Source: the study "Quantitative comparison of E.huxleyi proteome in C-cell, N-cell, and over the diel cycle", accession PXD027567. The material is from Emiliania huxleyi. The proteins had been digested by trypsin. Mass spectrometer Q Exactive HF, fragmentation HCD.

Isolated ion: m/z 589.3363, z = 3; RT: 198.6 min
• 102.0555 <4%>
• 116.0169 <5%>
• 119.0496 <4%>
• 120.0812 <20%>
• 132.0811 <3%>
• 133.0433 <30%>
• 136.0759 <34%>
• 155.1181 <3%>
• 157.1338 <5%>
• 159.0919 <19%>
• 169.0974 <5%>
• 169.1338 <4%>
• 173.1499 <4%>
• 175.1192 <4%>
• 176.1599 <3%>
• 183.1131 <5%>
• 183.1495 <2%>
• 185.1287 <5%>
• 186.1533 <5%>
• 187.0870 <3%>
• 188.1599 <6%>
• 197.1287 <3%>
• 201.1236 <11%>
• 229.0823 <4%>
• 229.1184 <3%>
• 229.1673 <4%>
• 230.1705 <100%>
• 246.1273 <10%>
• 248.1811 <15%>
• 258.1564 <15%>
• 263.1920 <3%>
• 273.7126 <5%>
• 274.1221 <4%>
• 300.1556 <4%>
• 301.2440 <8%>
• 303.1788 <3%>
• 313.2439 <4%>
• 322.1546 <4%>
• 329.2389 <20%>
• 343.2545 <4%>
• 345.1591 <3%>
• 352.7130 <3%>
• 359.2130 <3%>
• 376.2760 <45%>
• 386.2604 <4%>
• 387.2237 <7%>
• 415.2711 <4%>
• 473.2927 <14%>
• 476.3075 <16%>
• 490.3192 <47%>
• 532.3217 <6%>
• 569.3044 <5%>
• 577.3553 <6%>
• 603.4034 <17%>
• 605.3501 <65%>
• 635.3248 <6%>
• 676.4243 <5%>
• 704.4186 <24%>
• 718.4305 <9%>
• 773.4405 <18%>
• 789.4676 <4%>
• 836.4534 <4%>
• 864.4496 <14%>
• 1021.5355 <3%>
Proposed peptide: (tmt)-VFEVC(cam)LADLNK(tmt) (confidence 0.99)
Formula: C74[13C]8H134N16[15N]2O22S | Error: +1.2 ppm | Matched intensity: 68% | Bonds covered: 10 of 10
Annotated peaks:
m/z 102.0555: Imm-E
m/z 120.0812: Imm-F
m/z 133.0433: Imm-C(cam)
m/z 157.1338: int(LA-CO)
m/z 185.1287: int(LA)
m/z 201.1236: int(EV-CO)
m/z 229.1184: int(EV)
m/z 230.1705: intact tag
m/z 246.1273: int(C(cam)L-CO)
m/z 274.1221: int(C(cam)L)
m/z 300.1556: int(LAD)
m/z 301.2440: a(1)
m/z 329.2389: b(1)
m/z 345.1591: int(C(cam)LA)
m/z 376.2760: y(1)
m/z 473.2927: y(2)-NH3
m/z 476.3075: b(2)
m/z 490.3192: y(2)
m/z 577.3553: a(3)
m/z 603.4034: y(3)
m/z 605.3501: b(3)
m/z 676.4243: a(4)
m/z 704.4186: b(4)
m/z 718.4305: y(4)
m/z 789.4676: y(5)
m/z 836.4534: a(5)
m/z 864.4496: b(5)